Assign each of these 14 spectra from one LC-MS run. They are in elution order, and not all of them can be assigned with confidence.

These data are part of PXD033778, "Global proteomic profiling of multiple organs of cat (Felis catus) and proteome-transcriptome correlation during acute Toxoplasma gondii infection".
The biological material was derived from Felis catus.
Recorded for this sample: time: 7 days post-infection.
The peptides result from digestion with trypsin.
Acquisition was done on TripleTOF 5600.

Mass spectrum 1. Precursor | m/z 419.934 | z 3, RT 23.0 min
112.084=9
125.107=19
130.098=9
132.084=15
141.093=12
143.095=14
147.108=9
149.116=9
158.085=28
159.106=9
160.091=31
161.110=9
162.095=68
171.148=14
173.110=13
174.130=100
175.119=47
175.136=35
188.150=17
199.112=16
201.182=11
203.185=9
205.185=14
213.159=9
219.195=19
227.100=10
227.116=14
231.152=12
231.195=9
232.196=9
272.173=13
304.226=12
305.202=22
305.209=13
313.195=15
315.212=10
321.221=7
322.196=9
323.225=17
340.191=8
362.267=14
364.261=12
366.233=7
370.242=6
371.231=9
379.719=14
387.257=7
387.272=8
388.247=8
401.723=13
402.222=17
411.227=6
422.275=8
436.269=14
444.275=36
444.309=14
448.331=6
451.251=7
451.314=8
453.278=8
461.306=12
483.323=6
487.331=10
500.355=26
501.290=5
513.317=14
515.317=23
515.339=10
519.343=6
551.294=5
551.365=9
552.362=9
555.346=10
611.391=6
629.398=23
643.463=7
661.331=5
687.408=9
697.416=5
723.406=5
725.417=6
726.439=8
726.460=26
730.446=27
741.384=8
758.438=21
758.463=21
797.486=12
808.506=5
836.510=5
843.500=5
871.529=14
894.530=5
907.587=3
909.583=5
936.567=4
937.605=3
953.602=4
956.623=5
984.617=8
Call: (itraq8)-RAPEILVR (0.99)
Bond coverage: 7 of 7
Source protein: Myomesin 2 (MYOM2, A0ABI7VVK2)
Neutral mass: 1256.780 Da
Interpreted peaks:
175.119	y1
370.242	y3-NH3
379.719	b4(2+)
387.272	y3
436.269	b5(2+)
461.306	b1
483.323	y4-NH3
500.355	y4
515.317	b2-NH3
611.391	b3-H2O
629.398	b3
726.460	y6
730.446	a4
758.438	b4
797.486	y7
871.529	b5
956.623	a6
984.617	b6

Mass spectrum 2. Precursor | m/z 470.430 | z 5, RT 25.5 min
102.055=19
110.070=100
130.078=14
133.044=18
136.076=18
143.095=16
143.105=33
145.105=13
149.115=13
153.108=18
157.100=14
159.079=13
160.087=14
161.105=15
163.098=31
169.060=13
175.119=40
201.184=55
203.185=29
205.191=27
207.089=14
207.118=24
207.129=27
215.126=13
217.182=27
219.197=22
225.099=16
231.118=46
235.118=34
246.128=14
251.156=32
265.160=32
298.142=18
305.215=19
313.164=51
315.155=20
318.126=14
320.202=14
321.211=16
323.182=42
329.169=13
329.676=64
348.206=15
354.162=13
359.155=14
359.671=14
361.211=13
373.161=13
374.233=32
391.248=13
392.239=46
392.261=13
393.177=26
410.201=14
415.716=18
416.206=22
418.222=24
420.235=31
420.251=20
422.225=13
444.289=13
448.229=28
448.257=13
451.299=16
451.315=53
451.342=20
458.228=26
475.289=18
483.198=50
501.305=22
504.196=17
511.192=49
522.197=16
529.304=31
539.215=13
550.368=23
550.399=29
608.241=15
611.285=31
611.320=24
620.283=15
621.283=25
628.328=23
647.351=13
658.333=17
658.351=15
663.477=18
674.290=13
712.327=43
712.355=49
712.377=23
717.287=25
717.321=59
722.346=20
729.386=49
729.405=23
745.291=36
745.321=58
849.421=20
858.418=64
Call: (itraq8)-SHEAEIVEGENHTYC(cam)IR (0.95)
Bond coverage: 8 of 16
Source protein: Calponin-homology (CH) domain-containing protein (FLNA, A0ABI7VSR4)
Neutral mass: 2347.114 Da
Interpreted peaks:
102.055	Imm-E
110.070	Imm-H
133.044	Imm-C(cam)
136.076	Imm-Y
175.119	y1
265.160	b2(2+)
305.215	intact tag
329.676	b3(2+)
392.239	b1
416.206	y6-H2O(2+)
448.229	y3
501.305	a2
529.304	b2
658.351	b3
712.355	y5
729.386	b4
858.418	b5

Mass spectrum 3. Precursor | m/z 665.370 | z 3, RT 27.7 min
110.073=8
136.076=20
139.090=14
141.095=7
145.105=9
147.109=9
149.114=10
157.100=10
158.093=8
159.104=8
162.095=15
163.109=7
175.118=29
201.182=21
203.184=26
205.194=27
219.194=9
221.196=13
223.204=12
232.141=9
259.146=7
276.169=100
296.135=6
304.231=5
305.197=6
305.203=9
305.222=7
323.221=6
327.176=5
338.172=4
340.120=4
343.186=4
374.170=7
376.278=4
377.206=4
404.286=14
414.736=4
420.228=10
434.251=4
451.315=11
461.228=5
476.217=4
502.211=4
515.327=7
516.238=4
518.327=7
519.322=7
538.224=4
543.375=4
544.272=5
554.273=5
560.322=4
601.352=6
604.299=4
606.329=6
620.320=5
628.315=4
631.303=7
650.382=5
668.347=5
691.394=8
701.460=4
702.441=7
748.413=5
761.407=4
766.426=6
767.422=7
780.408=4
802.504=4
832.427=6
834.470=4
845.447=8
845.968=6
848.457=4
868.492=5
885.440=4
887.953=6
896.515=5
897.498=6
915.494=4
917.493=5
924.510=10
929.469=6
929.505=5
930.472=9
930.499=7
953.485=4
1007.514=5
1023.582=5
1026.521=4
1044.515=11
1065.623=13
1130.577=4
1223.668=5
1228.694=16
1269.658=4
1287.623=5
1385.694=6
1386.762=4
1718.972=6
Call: (itraq8)-VNK(itraq8)DYVIYDTR (0.98)
Bond coverage: 7 of 10
Source protein: Titin (TTN, A0ABI8A553)
Neutral mass: 1993.088 Da
Interpreted peaks:
136.076	Imm-Y
158.093	y1-NH3
175.118	y1
259.146	y2-NH3
276.169	y2
374.170	y3-NH3
404.286	b1
518.327	b2
748.413	y6-H2O
766.426	y6
929.469	y7
1044.515	y8
1228.694	b5
1718.972	b9

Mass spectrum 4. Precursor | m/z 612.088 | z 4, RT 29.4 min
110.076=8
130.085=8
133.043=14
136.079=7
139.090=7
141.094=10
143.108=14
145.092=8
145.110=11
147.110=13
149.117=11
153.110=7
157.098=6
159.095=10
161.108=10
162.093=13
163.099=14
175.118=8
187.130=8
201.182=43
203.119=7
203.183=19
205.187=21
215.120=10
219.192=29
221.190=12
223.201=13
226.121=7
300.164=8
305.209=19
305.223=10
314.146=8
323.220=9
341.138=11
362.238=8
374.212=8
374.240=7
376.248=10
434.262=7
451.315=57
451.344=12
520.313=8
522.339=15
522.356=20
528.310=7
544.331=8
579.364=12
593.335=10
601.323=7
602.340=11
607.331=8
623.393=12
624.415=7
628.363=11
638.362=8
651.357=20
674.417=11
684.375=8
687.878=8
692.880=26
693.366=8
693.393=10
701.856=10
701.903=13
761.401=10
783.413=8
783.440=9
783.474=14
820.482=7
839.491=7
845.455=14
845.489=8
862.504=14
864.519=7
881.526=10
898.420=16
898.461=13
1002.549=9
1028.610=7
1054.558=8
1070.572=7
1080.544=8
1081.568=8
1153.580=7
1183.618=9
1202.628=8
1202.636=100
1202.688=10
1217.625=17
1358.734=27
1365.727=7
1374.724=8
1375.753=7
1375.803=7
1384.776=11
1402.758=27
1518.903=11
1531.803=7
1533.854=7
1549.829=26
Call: (itraq8)-SQSVRPGADVTFIC(cam)TAK(itraq8) (0.99)
Bond coverage: 12 of 16
Source protein: Heparan sulfate proteoglycan 2 (HSPG2, A0ABI8AJX6)
Neutral mass: 2444.323 Da
Interpreted peaks:
133.043	Imm-C(cam)
226.121	int PGA
451.315	y1
520.313	b2
522.356	y2
607.331	b3
623.393	y3
651.357	b10(2+)
692.880	b11-H2O(2+)
693.366	b11-NH3(2+)
783.413	y12-H2O(2+)
783.440	y4
845.489	b5-NH3
862.504	b5
1070.572	b8-NH3
1202.636	b9
1358.734	y9
1402.758	b11
1531.803	b12-H2O
1549.829	b12

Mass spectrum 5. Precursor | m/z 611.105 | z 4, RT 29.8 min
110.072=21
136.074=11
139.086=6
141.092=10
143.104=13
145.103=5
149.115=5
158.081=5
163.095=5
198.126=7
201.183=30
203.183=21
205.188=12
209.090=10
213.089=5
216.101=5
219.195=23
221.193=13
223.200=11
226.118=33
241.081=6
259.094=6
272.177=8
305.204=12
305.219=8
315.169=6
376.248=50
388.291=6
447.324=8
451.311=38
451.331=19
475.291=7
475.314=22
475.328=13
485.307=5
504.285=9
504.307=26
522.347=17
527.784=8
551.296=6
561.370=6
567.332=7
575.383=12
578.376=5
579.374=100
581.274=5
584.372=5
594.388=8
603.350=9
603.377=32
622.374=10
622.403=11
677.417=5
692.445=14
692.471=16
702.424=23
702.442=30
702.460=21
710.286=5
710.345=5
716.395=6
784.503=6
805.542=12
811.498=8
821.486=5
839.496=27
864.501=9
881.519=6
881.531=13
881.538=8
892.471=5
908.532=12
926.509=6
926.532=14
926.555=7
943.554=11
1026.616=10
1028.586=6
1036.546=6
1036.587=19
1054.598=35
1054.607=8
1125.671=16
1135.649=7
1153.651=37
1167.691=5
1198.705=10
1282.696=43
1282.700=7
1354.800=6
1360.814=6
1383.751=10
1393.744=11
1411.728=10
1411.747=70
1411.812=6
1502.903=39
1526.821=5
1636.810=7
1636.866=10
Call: (itraq8)-AQVVHSQVEEPQLLGAK(itraq8) (0.99)
Bond coverage: 15 of 16
Source protein: Fucose kinase (FCSK, A0ABI7WAI7)
Neutral mass: 2440.391 Da
Interpreted peaks:
110.072	Imm-H
226.118	int PQ
241.081	int EE-H2O
259.094	int EE
376.248	b1
451.311	y1
504.307	b2
522.347	y2
575.383	a3
579.374	y3
603.377	b3
692.471	y4
702.442	b4
805.542	y5
821.486	b5-H2O
839.496	b5
908.532	b6-H2O
926.532	b6
1036.587	b7-H2O
1054.598	b7
1135.649	b8-H2O
1153.651	b8
1282.700	b9
1383.751	a10
1393.744	b10-H2O
1411.747	b10
1636.866	b12

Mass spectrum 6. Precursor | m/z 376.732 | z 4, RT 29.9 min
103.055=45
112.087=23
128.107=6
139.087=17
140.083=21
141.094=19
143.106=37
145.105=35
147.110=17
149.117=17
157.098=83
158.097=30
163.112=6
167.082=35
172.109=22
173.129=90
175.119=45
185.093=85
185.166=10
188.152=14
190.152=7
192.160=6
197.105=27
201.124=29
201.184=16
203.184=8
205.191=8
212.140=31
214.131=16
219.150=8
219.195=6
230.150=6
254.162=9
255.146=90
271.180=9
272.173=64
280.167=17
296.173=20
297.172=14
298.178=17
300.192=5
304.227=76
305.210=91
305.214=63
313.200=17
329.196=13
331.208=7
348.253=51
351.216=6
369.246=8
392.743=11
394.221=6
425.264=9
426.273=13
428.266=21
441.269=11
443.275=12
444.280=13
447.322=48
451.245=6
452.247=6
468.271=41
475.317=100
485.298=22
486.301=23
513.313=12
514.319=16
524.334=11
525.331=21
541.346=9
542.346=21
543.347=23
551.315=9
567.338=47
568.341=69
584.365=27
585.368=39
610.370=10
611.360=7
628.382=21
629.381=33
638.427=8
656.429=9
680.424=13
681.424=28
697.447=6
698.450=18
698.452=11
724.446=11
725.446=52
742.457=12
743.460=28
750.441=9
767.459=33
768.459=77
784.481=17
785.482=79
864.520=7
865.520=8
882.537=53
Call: unidentified
Neutral mass: 1502.899 Da

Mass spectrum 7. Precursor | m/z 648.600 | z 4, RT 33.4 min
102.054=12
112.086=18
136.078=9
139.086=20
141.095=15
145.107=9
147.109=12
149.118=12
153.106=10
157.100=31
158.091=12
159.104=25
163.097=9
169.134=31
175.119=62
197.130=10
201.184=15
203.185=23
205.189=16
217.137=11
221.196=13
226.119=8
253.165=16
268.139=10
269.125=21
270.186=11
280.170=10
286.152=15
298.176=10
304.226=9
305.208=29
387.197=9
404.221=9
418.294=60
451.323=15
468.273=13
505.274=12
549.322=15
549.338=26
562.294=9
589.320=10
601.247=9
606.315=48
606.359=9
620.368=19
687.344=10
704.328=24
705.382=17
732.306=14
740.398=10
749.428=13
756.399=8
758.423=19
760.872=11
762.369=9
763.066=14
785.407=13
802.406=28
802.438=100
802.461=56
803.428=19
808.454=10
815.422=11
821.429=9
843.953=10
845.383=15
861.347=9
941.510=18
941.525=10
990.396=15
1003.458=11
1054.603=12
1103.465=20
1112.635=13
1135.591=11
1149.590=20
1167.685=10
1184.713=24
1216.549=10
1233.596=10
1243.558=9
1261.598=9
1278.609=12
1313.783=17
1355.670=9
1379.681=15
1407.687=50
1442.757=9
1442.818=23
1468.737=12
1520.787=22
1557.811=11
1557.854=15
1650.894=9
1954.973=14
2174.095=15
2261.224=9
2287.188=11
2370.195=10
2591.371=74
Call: (itraq8)-IMAEREDEELLRPVTTTQR (0.99)
Bond coverage: 15 of 18
Source protein: Titin (TTN, A0ABI8A553)
Neutral mass: 2590.371 Da
Interpreted peaks:
102.054	Imm-E
112.086	Imm-R-NH3
158.091	y1-NH3
175.119	y1
286.152	y2-NH3
298.176	int PVT
387.197	y3-NH3
404.221	y3
418.294	b1
505.274	y4
549.338	b2
606.315	y5
620.368	b3
704.328	b9(2+)
705.382	y6
749.428	b4
760.872	b10(2+)
785.407	y7-NH3
802.438	y7
941.510	y8-NH3
1054.603	y9-NH3
1149.590	b7
1167.685	y10-NH3
1184.713	y10
1261.598	b8-NH3
1278.609	b8
1379.681	a9
1407.687	b9
1442.818	y12
1520.787	b10
1557.811	y13
1954.973	y16-NH3
2174.095	y18
2591.371	prec

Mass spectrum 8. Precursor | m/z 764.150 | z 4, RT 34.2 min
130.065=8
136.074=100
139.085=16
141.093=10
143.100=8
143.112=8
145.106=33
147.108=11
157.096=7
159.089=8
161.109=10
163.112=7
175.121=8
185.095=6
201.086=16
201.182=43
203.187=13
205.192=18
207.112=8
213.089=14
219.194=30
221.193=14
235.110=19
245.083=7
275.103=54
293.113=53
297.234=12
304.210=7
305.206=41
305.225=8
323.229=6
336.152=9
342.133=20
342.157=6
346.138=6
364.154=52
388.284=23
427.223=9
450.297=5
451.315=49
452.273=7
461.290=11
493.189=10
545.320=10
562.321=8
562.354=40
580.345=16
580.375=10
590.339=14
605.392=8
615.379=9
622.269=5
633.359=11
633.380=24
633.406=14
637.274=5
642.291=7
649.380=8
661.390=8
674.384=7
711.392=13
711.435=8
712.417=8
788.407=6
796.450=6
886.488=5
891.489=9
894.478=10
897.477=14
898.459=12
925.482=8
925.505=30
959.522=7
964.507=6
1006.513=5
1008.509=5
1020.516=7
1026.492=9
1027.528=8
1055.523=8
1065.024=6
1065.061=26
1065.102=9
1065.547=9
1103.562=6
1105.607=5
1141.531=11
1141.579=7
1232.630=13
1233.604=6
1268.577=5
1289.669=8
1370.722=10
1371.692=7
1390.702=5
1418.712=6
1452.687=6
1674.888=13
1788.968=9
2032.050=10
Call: (ac)-SYAEK(itraq8)PDEITK(itraq8)DEWMEK(itraq8) (0.99)
Bond coverage: 11 of 16
Source protein: CTLH domain-containing protein (GID8, A0ABI7WEB0)
Neutral mass: 3052.571 Da
Interpreted peaks:
136.074	Imm-Y
159.089	Imm-W
275.103	b2-H2O
293.113	b2
336.152	a3
346.138	b3-H2O
364.154	b3
451.315	y1
493.189	b4
562.354	y2-H2O
633.380	int AEK(itraq8)
649.380	int TK(itraq8)D
711.392	y3
796.450	int YAEK(itraq8)
894.478	y9(2+)
897.477	y4
925.482	b5
1008.509	y5-H2O
1065.061	y12(2+)
1141.531	y6
1674.888	y8
2032.050	y11

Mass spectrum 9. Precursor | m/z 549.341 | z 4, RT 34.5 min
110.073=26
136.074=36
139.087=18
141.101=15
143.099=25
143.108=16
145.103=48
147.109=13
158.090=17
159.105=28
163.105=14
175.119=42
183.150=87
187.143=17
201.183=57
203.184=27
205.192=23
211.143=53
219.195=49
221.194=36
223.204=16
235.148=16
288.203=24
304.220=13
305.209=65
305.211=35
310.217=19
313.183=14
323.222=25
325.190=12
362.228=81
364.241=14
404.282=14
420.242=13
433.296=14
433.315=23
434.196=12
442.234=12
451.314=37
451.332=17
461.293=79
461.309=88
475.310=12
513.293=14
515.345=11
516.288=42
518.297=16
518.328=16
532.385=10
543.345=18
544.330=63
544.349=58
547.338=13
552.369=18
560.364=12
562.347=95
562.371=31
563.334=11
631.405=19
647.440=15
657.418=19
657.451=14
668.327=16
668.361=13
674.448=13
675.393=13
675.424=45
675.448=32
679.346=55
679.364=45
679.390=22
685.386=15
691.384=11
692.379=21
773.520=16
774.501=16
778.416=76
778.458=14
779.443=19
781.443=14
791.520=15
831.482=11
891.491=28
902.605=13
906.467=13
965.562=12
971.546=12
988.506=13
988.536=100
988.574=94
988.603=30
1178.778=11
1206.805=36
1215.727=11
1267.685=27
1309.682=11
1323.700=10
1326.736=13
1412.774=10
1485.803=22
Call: (itraq8)-GVTIVK(itraq8)PIVYGNVAR (0.99)
Bond coverage: 11 of 14
Source protein: YEATS domain-containing protein (YEATS4, A0ABI7WXU2)
Neutral mass: 2193.335 Da
Interpreted peaks:
136.074	Imm-Y
158.090	y1-NH3
175.119	y1
305.211	intact tag
362.228	b1
433.315	a2
442.234	y4-NH3
461.309	b2
516.288	y5
544.349	b3-H2O
562.347	b3
647.440	a4
657.418	b4-H2O
675.424	b4
679.346	y6
774.501	b5
778.416	y7
891.491	y8
971.546	y9-NH3
988.574	y9
1206.805	b6

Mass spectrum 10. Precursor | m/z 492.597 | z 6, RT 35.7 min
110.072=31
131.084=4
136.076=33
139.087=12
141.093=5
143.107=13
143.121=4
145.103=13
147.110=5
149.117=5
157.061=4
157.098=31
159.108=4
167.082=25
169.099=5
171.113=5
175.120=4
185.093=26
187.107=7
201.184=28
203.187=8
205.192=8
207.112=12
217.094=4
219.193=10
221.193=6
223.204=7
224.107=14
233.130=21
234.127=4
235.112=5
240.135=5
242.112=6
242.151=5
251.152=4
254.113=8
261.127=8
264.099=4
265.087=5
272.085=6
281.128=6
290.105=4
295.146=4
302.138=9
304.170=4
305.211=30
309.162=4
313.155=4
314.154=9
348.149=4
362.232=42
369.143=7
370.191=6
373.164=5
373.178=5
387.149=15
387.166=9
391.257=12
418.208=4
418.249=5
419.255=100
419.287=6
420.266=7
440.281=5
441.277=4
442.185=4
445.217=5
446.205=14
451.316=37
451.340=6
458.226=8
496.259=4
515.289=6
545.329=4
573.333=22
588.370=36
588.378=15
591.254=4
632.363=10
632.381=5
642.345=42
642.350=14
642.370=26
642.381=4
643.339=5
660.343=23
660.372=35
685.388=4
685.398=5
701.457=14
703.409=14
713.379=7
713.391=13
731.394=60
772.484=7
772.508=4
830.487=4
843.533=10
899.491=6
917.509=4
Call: (itraq8)-GGPGSAVSPYPSFNPSSDVAALHK(itraq8) (0.90)
Bond coverage: 11 of 23
Neutral mass: 2949.538 Da
Interpreted peaks:
110.072	Imm-H
136.076	Imm-Y
242.112	int PGS
242.151	int VAA
305.211	intact tag
362.232	b1
387.149	int PSSD
391.257	a2
419.255	b2
446.205	int PSFN
451.316	y1
573.333	b4
588.378	y2
632.363	a5
642.350	b5-H2O
660.372	b5
701.457	y3
713.391	b6-H2O
731.394	b6
772.508	y4
843.533	y5
899.491	b8-H2O
917.509	b8

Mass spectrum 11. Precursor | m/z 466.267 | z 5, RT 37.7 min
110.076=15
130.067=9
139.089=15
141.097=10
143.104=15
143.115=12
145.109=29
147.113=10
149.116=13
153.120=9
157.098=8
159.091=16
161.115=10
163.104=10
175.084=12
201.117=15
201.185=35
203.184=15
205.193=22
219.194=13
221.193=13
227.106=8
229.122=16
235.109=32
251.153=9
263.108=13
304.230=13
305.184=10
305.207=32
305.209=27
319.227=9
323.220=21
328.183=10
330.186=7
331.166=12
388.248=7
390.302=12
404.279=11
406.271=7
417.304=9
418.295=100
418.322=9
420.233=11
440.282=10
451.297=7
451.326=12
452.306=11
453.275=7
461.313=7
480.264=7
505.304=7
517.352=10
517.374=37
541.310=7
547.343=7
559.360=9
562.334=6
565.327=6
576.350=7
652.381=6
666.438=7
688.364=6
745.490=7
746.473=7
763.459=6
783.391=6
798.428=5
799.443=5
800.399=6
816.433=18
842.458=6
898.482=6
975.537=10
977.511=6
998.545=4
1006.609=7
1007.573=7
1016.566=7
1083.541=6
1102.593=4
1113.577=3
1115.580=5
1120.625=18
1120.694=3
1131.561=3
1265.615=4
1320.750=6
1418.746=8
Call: (itraq8)-IVIDFDSINSRPSQK(itraq8) (0.99)
Bond coverage: 8 of 14
Source protein: dCMP deaminase (DCTD, A0ABI7WZC6)
Neutral mass: 2326.299 Da
Interpreted peaks:
390.302	a1
418.295	b1
451.326	y1
517.374	b2
745.490	b4
763.459	y4
1006.609	y6
1007.573	b6
1120.625	y7
1320.750	y9
1418.746	y10-NH3

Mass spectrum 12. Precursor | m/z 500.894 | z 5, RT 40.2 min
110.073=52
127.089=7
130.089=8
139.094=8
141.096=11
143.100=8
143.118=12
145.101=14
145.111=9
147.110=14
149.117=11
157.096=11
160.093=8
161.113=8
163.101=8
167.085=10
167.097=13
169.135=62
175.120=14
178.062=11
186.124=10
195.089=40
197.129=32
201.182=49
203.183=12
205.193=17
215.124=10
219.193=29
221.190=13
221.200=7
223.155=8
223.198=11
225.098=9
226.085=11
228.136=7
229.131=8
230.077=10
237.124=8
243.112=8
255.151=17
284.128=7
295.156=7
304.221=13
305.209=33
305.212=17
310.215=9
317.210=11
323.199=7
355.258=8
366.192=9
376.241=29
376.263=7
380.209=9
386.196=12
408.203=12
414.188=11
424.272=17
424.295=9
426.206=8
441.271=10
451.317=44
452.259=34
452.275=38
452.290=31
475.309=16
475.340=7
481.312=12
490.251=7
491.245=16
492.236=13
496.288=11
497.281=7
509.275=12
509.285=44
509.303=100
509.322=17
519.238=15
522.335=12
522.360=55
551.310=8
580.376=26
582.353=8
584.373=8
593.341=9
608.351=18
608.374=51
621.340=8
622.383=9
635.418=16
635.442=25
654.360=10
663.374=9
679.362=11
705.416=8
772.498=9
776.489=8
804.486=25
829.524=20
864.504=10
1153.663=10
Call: (itraq8)-FGVPVIADGGIQNVGHIAK(itraq8) (0.99)
Bond coverage: 10 of 18
Source protein: Inosine-5'-monophosphate dehydrogenase (IMPDH2, A0ABI8ASS7)
Neutral mass: 2499.434 Da
Interpreted peaks:
110.073	Imm-H
228.136	int GGI
230.077	int DGG
305.212	intact tag
310.215	int PVI
451.317	y1
452.275	b1
481.312	a2
509.303	b2
522.360	y2
580.376	a3
608.374	b3
635.442	y3
705.416	b4
772.498	y4
804.486	b5
829.524	y5
1153.663	y8-NH3

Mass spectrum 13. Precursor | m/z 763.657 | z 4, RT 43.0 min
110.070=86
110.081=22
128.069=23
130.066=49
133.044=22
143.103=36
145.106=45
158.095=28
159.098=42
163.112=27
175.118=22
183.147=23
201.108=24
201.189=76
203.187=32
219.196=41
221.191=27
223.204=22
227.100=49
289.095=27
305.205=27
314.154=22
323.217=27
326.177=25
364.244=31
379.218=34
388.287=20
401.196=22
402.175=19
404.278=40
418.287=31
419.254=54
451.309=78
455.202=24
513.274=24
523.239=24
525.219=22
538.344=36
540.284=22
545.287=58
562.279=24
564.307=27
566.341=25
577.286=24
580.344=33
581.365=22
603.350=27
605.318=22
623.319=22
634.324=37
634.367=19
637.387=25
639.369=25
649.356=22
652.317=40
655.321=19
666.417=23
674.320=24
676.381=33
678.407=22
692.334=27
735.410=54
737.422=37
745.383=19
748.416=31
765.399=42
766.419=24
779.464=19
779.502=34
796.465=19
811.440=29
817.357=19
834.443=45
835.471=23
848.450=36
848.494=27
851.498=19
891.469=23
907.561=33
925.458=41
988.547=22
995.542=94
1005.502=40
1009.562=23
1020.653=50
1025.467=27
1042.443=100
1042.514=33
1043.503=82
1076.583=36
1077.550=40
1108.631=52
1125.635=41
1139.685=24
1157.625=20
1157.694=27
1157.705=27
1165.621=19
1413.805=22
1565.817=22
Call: (itraq8)-NWSAAGNAFC(cam)QAAQLHLQLQSK(itraq8) (0.99)
Bond coverage: 12 of 21
Source protein: NSF attachment protein alpha (NAPA, A0ABI8AB29)
Neutral mass: 3050.599 Da
Interpreted peaks:
110.070	Imm-H
133.044	Imm-C(cam)
419.254	b1
451.309	y1
538.344	y2
666.417	y3
745.383	b4-H2O
779.502	y4
834.443	b5
891.469	b6
907.561	y5
988.547	y14(2+)
1005.502	b7
1020.653	y6
1139.685	y7-H2O
1157.694	y7

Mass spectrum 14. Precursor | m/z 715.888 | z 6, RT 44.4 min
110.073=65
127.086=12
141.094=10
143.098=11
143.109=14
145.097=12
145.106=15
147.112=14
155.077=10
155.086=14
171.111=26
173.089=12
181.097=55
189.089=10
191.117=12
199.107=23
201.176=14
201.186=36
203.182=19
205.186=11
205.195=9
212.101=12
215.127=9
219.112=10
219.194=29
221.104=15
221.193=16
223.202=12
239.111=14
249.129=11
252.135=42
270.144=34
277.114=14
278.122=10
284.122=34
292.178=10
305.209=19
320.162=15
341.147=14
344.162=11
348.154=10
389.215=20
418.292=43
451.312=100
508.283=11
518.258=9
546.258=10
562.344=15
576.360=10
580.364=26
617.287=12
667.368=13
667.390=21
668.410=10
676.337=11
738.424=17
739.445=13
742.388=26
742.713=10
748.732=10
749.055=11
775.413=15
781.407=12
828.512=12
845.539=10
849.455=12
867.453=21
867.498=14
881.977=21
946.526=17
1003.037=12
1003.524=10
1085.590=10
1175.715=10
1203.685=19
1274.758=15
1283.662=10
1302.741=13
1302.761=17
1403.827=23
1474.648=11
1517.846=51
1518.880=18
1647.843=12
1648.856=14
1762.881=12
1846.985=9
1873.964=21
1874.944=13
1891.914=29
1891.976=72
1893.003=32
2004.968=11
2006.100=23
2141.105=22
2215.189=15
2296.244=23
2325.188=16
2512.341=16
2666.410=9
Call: (itraq8)-LGTIRPSSSVTNMNEIHTVLGPGEVLPTAFEASEK(itraq8) (0.99)
Bond coverage: 20 of 34
Source protein: SMB domain-containing protein (TINAGL1, A0ABI7Y9F1)
Neutral mass: 4289.284 Da
Interpreted peaks:
110.073	Imm-H
212.101	int GPG
252.135	int PTA-H2O
270.144	int PTA
284.122	int PGE
305.209	intact tag
341.147	int GPGE
348.154	int AFE
418.292	b1
451.312	y1
562.344	y2-H2O
576.360	b3
580.364	y2
617.287	int PTAFEA
667.390	y3
738.424	y4
781.407	b19(3+)
828.512	b5-NH3
845.539	b5
849.455	y5-H2O
867.453	y5
881.977	b14(2+)
1003.037	b16(2+)
1085.590	y7
1203.685	b9
1274.758	a10
1283.662	y9
1302.761	b10
1403.827	b11
1517.846	b12
1846.985	b33-H2O(2+)
1873.964	b15-H2O
1874.944	b15-NH3
1891.976	b15
2325.188	b19-NH3
2512.341	b21
2666.410	b23